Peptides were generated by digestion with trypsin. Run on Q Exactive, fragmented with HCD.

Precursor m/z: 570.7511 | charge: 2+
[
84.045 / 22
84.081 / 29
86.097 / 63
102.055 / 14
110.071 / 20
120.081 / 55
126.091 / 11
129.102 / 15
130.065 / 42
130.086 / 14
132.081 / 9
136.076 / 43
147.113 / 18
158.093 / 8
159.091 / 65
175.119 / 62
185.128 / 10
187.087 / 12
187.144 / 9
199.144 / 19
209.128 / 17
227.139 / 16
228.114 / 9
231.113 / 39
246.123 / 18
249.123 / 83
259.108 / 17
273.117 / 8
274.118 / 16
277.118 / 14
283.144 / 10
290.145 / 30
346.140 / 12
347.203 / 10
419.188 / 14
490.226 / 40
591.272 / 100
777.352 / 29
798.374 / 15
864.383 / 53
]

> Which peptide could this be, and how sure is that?
#1 EFSWTAEDR (confidence 99%)

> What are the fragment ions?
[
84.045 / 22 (Imm-E-18)
84.081 / 29 (none)
86.097 / 63 (none)
102.055 / 14 (a1)
110.071 / 20 (none)
120.081 / 55 (Imm-F)
126.091 / 11 (none)
129.102 / 15 (none)
130.065 / 42 (none)
130.086 / 14 (none)
132.081 / 9 (none)
136.076 / 43 (none)
147.113 / 18 (none)
158.093 / 8 (y1-17)
159.091 / 65 (Imm-W)
175.119 / 62 (y1)
185.128 / 10 (none)
187.087 / 12 (none)
187.144 / 9 (none)
199.144 / 19 (none)
209.128 / 17 (none)
227.139 / 16 (none)
228.114 / 9 (none)
231.113 / 39 (none)
246.123 / 18 (int. SW-28)
249.123 / 83 (a2)
259.108 / 17 (b2-18)
273.117 / 8 (y2-17)
274.118 / 16 (int. SW)
277.118 / 14 (b2)
283.144 / 10 (none)
290.145 / 30 (y2)
346.140 / 12 (b3-18)
347.203 / 10 (none)
419.188 / 14 (y3)
490.226 / 40 (y4)
591.272 / 100 (y5)
777.352 / 29 (y6)
798.374 / 15 (none)
864.383 / 53 (y7)
]

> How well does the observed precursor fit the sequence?
m/z calculated: 570.7515. Resulting error: -0.6 ppm.

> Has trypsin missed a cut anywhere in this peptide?
Count: 0.

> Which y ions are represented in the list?
y1, y2, y3, y4, y5, y6 and y7.

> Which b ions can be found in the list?
b2.